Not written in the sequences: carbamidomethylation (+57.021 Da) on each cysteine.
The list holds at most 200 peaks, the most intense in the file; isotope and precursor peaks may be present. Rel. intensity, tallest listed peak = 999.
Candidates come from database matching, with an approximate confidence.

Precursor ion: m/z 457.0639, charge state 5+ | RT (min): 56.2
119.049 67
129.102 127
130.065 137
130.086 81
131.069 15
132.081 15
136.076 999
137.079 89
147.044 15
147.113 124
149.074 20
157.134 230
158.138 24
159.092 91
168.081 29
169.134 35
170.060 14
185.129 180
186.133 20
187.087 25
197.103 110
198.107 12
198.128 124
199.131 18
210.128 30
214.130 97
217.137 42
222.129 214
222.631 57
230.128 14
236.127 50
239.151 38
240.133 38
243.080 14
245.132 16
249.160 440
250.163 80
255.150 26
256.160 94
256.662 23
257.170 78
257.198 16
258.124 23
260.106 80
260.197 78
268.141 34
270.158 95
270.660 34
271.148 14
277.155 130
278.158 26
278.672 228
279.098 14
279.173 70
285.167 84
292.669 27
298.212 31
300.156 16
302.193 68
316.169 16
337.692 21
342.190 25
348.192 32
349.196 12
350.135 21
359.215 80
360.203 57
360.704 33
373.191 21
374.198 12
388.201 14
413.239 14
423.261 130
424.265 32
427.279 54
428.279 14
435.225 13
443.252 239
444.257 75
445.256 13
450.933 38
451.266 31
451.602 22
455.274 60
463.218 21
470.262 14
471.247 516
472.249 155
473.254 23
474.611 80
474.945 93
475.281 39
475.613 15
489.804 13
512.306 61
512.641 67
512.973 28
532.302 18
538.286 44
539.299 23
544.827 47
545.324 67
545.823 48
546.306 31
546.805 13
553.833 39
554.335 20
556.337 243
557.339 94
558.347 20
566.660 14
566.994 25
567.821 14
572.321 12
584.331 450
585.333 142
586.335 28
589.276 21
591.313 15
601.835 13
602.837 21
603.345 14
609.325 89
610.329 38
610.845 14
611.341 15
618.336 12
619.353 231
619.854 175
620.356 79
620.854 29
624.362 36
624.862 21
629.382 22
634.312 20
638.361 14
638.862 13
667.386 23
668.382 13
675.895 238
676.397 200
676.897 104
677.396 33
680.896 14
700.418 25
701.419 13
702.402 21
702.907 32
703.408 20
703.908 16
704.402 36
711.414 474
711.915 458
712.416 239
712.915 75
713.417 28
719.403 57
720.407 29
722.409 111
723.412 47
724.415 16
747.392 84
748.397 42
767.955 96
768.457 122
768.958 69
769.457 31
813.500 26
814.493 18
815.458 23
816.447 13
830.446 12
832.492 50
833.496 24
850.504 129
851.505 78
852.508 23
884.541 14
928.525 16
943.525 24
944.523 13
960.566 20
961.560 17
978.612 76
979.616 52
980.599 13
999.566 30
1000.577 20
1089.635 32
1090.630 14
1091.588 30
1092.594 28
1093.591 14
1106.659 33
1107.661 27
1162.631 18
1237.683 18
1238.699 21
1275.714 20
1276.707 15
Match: GRAWLYLALMQKKLADYLK (prob. 99%)
Mods: none | Calculated monoisotopic mass: 2280.2817 Da | Error: +0.6 ppm | Intensity explained: 78% | Cleavages seen: 17 of 18 | Source protein: RUN and FYVE domain-containing protein 1 (RUFY1, Q96T51) | Residues: 207-225 | Protein's organism: Homo sapiens | Neutral mass: 2280.283 Da | Order not fixed by the main ion series: G1-R2
Matched peaks: 129.10: y_1-H2O | 130.09: y_1-NH3 | 136.08: imm. Y | 137.08: imm. Y 13C | 147.11: y_1 | 157.13: internal LA-CO | 158.14: internal LA-CO 13C | 159.09: imm. W | 185.13: internal LA | 186.13: internal LA 13C | 197.10: b_2-NH3 | 198.11: b_2-NH3 13C | 214.13: b_2 | 217.14: internal LM-CO | 230.13: internal AW-CO | 236.13: b_4++ | 245.13: internal LM | 249.16: internal LY-CO | 250.16: internal LY-CO 13C | 257.17: a_3 | 257.20: internal KK | 258.12: internal AW | 260.11: internal MQ | 260.20: y_2 | 268.14: b_3-NH3 | 277.16: internal LY | 278.16: internal LY 13C | 279.10: internal DY | 285.17: b_3 | 292.67: b_5++ | 298.21: internal LAL | 300.16: internal LAD | 316.17: internal ALM | 348.19: internal YLA | 349.20: internal YLA 13C | 350.14: internal ADY | 373.19: internal LMQ | 388.20: internal MQK | 413.24: y_10+++ | 423.26: y_3 | 424.27: y_3 13C | 443.25: a_4 | 444.26: a_4 13C | 445.26: a_4 13C2 | 450.93: y_11+++ | 451.27: y_11+++ 13C | 451.60: y_11+++ 13C2 | 463.22: internal LADY | 471.25: b_4 | 472.25: b_4 13C | 473.25: b_4 13C2 | 474.61: y_12+++ | 474.95: y_12+++ 13C | 475.28: y_12+++ 13C2 | 475.61: y_12+++ 13C3 | 489.80: y_8++ | 512.31: y_13+++ | 512.64: y_13+++ 13C | 512.97: y_13+++ 13C2 | 538.29: y_4 | 544.83: y_9-H2O++ | 545.32: y_9-NH3++ | 545.82: y_9-NH3++ 13C | 553.83: y_9++ | 554.34: y_9++ 13C | 556.34: a_5 | 557.34: a_5 13C | 558.35: a_5 13C2 | 566.66: y_14+++ | 566.99: y_14+++ 13C | 584.33: b_5 | 585.33: b_5 13C | 586.34: b_5 13C2 | 591.31: y_5-H2O | 609.33: y_5 | 610.33: y_5 13C | 610.85: y_10-NH3++ | 611.34: y_10-NH3++ 13C | 619.35: y_10++ | 619.85: y_10++ 13C | 620.36: y_10++ 13C2 | 620.85: y_10++ 13C3 | 667.39: y_11-NH3++ | 675.90: y_11++ | 676.40: y_11++ 13C | 676.90: y_11++ 13C2 | 677.40: y_11++ 13C3 | 702.40: y_12-H2O++ | 702.91: y_12-NH3++ | 703.41: y_12-NH3++ 13C | 703.91: y_12-NH3++ 13C2 | 704.40: y_6-H2O | 711.41: y_12++ | 711.92: y_12++ 13C | 712.42: y_12++ 13C2 | 712.92: y_12++ 13C3 | 719.40: a_6 | 720.41: a_6 13C | 722.41: y_6 | 723.41: y_6 13C | 724.42: y_6 13C2 | 747.39: b_6 | 748.40: b_6 13C | 767.96: y_13++ | 768.46: y_13++ 13C | 768.96: y_13++ 13C2 | 769.46: y_13++ 13C3 | 832.49: y_7-H2O | 833.50: y_7-H2O 13C | 850.50: y_7 | 851.51: y_7 13C | 852.51: y_7 13C2 | 1089.64: y_9-NH3 | 1090.63: y_9-NH3 13C | 1106.66: y_9 | 1107.66: y_9 13C

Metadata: The sample analysed here came from Homo sapiens. For digestion, trypsin was used. Acquired with HCD fragmentation.